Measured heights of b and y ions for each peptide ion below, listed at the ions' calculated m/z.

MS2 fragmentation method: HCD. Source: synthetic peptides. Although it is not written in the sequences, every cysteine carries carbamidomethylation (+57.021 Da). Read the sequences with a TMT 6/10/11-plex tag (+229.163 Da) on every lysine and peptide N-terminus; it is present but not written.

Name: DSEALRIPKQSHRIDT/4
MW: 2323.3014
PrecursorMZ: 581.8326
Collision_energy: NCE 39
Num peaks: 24
120.066 79 y1
235.092 53 y2
345.197 500 b1
432.229 237 b2
437.584 53 y9^3+
451.251 605 b6^2+
490.301 131 b9^3+
504.278 79 y4
507.793 53 b7^2+
532.987 237 b10^3+
556.319 315 b8^2+
561.272 841 b3
561.998 315 b11^3+
588.686 263 y13^3+
607.346 815 y8^2+
607.684 868 b12^3+
632.309 999 b4
641.337 79 y5
655.873 868 y9^2+
659.718 158 b13^3+
660.711 263 y15^3+
712.415 158 y10^2+
728.369 79 y6
745.393 289 b5

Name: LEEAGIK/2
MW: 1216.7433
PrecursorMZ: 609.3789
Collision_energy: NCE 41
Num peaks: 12
343.254 549 b1
376.276 999 y1
472.297 450 b2
489.360 150 y2
546.381 310 y3
601.339 480 b3
617.418 250 y4
672.377 300 b4
729.398 480 b5
746.461 160 y5
842.482 150 b6
875.504 210 y6

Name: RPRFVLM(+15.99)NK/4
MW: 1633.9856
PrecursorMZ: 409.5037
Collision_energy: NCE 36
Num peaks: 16
193.639 130 b1^2+
213.813 80 b3^3+
262.836 340 b4^3+
295.859 330 b5^3+
320.216 150 b3^2+
333.554 470 b6^3+
376.276 999 y1
382.565 170 b7^3+
386.271 160 b1
393.750 529 b4^2+
443.285 709 b5^2+
490.319 769 y2
499.827 649 b6^2+
573.344 290 b7^2+
630.366 20 b8^2+
637.354 30 y3

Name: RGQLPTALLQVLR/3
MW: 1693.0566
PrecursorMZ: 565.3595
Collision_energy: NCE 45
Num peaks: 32
175.119 999 y1
193.639 110 b1^2+
194.139 20 y3^2+
222.150 170 b2^2+
286.179 569 b3^2+
288.203 160 y2
342.721 210 b4^2+
386.271 110 b1
387.271 210 y3
391.248 250 b5^2+
441.772 509 b6^2+
443.293 420 b2
477.290 839 b7^2+
515.330 400 y4
533.832 559 b8^2+
571.351 330 b3
590.374 100 b9^2+
628.414 569 y5
654.404 50 b10^2+
654.904 60 y12^2+
684.435 180 b4
741.498 340 y6
812.535 440 y7
882.536 130 b6
913.583 370 y8
953.573 220 b7
1010.636 440 y9
1066.657 130 b8
1123.720 20 y10
1179.741 60 b9
1307.800 20 b10
1308.800 40 y12

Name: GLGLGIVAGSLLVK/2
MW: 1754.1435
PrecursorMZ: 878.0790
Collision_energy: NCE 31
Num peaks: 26
287.192 100 b1
376.276 859 y1
400.276 270 b2
457.297 310 b3
475.344 450 y2
570.381 519 b4
588.428 400 y3
627.403 440 b5
701.512 110 y4
740.487 999 b6
788.544 180 y5
839.555 949 b7
845.566 789 y6
910.592 709 b8
916.603 939 y7
967.614 140 b9
1015.671 929 y8
1054.646 280 b10
1128.755 200 y9
1167.730 370 b11
1185.777 829 y10
1280.814 539 b12
1298.861 130 y11
1355.882 490 y12
1379.882 719 b13
1468.966 100 y13

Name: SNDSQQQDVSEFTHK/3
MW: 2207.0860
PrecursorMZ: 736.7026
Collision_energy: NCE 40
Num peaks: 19
257.171 340 y2^2+
307.695 100 y3^2+
317.202 80 b1
376.276 889 y1
381.229 30 y4^2+
431.245 180 b2
489.266 30 y6^2+
513.335 629 y2
546.272 999 b3
614.382 310 y3
633.304 549 b4
889.421 260 b6
977.525 180 y6
1017.480 70 b7
1076.594 30 y7
1132.507 270 b8
1191.621 30 y8
1231.575 20 b9
1318.607 20 b10

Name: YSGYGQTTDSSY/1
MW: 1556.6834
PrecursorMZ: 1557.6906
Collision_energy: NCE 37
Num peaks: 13
182.081 20 y1
269.113 30 y2
393.234 869 b1
480.266 759 b2
537.287 999 b3
700.350 809 b4
757.372 779 b5
885.430 749 b6
986.478 200 b7
1087.526 80 b8
1202.553 420 b9
1289.585 40 b10
1376.617 30 b11

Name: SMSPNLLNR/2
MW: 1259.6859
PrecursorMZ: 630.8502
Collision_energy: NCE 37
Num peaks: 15
175.119 639 y1
289.162 90 y2
317.202 350 b1
402.246 90 y3
448.243 280 b2
515.330 70 y4
535.275 659 b3
629.373 40 y5
726.426 320 y6
746.370 999 b5
813.458 220 y7
859.455 519 b6
944.498 220 y8
972.539 160 b7
1086.582 220 b8

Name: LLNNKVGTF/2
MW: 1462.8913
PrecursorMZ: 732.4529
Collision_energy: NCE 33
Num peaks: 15
166.086 20 y1
267.134 30 y2
343.254 699 b1
456.338 390 b2
521.345 689 b5^2+
570.381 280 b3
570.879 999 b6^2+
599.390 500 b7^2+
649.913 719 b8^2+
684.424 110 b4
780.482 120 y5
894.525 140 y6
1008.568 320 y7
1041.682 40 b5
1121.652 390 y8

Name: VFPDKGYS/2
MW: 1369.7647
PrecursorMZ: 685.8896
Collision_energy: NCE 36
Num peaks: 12
329.239 719 b1
448.240 30 y6^2+
476.307 569 b2
521.774 40 y7^2+
523.326 100 b5^2+
551.837 120 b6^2+
633.368 200 b7^2+
683.393 749 y4
688.387 500 b4
798.419 110 y5
895.472 999 y6
1042.541 909 y7

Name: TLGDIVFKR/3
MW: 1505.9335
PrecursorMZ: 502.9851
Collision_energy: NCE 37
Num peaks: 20
175.119 190 y1
266.692 10 y2^2+
331.218 90 b1
340.226 20 y3^2+
389.760 20 y4^2+
444.302 50 b2
446.303 909 y5^2+
501.323 60 b3
532.327 50 y7^2+
588.869 110 y8^2+
616.350 999 b4
666.918 170 b8^2+
679.445 60 y3
729.434 240 b5
778.514 40 y4
828.503 90 b6
891.598 20 y5
975.571 30 b7
1006.625 10 y6
1063.646 40 y7

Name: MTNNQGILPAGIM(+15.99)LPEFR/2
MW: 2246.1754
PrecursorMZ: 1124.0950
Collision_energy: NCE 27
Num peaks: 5
322.187 250 y2
548.283 250 y4
988.508 500 b7
1101.592 999 b8
1146.598 500 y10

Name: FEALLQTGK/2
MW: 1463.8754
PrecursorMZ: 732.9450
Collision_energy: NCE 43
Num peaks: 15
376.276 230 y1
377.239 500 b1
433.297 380 y2
506.281 999 b2
534.345 360 y3
577.318 899 b3
662.403 340 y4
690.402 500 b4
775.488 170 y5
803.486 180 b5
888.572 40 y6
931.545 70 b6
959.609 40 y7
1032.593 10 b7
1088.651 20 y8